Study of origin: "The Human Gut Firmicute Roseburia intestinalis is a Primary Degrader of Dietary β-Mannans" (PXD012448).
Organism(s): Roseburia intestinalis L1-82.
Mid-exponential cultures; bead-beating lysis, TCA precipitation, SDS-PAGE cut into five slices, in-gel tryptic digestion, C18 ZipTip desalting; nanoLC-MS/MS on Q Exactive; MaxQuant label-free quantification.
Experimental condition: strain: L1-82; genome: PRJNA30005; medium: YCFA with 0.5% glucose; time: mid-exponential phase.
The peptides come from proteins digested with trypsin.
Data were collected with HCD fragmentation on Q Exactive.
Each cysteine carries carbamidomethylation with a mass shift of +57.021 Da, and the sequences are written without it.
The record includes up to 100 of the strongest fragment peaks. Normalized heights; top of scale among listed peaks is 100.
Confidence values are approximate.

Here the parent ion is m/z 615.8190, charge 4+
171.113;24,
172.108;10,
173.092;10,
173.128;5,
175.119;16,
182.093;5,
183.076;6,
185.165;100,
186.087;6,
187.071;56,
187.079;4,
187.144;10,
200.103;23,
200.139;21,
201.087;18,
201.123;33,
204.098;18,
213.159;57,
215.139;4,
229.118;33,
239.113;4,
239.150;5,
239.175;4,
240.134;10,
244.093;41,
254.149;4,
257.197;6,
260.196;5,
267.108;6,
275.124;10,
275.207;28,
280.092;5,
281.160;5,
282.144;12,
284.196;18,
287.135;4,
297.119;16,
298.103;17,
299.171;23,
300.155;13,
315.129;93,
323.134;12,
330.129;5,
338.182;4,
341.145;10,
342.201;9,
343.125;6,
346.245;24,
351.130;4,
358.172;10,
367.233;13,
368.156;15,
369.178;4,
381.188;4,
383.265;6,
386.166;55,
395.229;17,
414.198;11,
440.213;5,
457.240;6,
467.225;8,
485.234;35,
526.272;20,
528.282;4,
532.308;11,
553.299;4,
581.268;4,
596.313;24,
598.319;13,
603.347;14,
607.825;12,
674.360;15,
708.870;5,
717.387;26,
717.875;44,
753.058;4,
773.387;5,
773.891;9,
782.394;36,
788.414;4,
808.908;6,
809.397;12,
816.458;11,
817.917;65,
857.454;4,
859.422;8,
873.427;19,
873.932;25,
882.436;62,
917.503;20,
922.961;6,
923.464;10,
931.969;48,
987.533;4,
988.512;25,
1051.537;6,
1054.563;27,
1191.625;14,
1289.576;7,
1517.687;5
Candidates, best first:
1. ADQAVIVEAESGVHHTVNAGEAKK | 99%
Modifications: none; Calculated monoisotopic mass: 2459.2405 Da; Intensity explained: 85%; Backbone bonds with an ion: 19 of 23; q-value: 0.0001; Species: Roseburia intestinalis; Measured neutral mass: 2459.247 Da; Residues whose order the peaks leave open: A1-D2, G12-V13, G20-E21
Ion assignments:
y2	275.21
y3	346.25
y5	532.31
y6	603.35
y7	717.39
y8	816.46
y9	917.50
y10	1054.56
y11	1191.63
y11++	596.31
y13++	674.36
y14++	717.88
y15++	782.39
y16++	817.92
y17++	882.44
y18++	931.97
y19++	988.51
b2	187.07
b3	315.13
b4	386.17
b5	485.23
b6	598.32
y2-H2O	257.20
y14-H2O++	708.87
y15-H2O++	773.39
y16-H2O++	808.91
y17-H2O++	873.43
y18-H2O++	922.96
y18-NH3++	923.46
b3-H2O	297.12
b3-NH3	298.10
b4-H2O	368.16
b5-H2O	467.23
b8-NH3	809.40
a3	287.14
a4	358.17
a5	457.24
internal AV	171.11
internal QA-CO	172.11
internal EA-CO	173.09
internal TV-CO	173.13
internal EA-H2O	183.08
internal VI-CO	185.17
internal NA	186.09
internal QA	200.10
internal AK	200.14
internal EA	201.09
internal TV	201.12
internal VI	213.16
internal VE	229.12
internal HT	239.11
internal DQ	244.09
internal HH	275.12
internal VEA-H2O	282.14
internal AVI	284.20
internal QAV	299.17
internal VEA	300.16
internal EAE	330.13
internal HTV	338.18
internal IVE	342.20
internal SGVH	381.19
internal AVIV	383.27
internal DQAV	414.20
y15-H2O++ iso1	773.89
y17-H2O++ iso1	873.93